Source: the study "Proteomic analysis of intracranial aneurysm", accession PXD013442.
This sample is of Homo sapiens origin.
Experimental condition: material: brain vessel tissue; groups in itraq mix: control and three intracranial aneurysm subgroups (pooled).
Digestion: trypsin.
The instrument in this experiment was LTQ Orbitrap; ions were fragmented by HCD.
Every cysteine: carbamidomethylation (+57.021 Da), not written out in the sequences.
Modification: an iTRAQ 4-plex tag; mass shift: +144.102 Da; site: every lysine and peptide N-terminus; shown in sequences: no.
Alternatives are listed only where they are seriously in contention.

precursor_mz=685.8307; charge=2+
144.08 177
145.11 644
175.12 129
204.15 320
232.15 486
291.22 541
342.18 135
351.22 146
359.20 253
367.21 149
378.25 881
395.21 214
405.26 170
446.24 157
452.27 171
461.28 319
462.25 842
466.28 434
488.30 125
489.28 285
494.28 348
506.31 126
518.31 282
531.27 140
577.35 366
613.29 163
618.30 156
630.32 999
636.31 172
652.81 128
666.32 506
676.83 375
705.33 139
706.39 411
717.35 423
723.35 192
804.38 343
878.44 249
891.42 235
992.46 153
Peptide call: SFTSSSPSSPSR
Estimated probability: 0.99
Error: -9.3 ppm
Share of listed intensity explained: 39%
Cleavages seen: 8 of 11
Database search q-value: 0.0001
Protein match: Sorbin and SH3 domain-containing protein 2 (SORBS2, O94875)
Organism: Homo sapiens
Precursor neutral mass: 1369.647 Da
Order not shown by the fragments: S1-F2, P7-S8, P10-S11
Peaks accounted for:
144.08 177 unknown
145.11 644 unknown
175.12 129 y1
204.15 320 unknown
232.15 486 unknown
291.22 541 unknown
342.18 135 y3-NH3
351.22 146 a2
359.20 253 y3
367.21 149 unknown
378.25 881 unknown
395.21 214 unknown
405.26 170 unknown
446.24 157 y4
452.27 171 a3
461.28 319 unknown
462.25 842 b3-H2O
466.28 434 unknown
488.30 125 unknown
489.28 285 unknown
494.28 348 unknown
506.31 126 unknown
518.31 282 unknown
531.27 140 unknown
577.35 366 unknown
613.29 163 y6-NH3
618.30 156 unknown
630.32 999 y6
636.31 172 b5-H2O
652.81 128 unknown
666.32 506 unknown
676.83 375 parent-H2O++
705.33 139 unknown
706.39 411 unknown
717.35 423 y7
723.35 192 b6-H2O
804.38 343 y8
878.44 249 unknown
891.42 235 y9
992.46 153 y10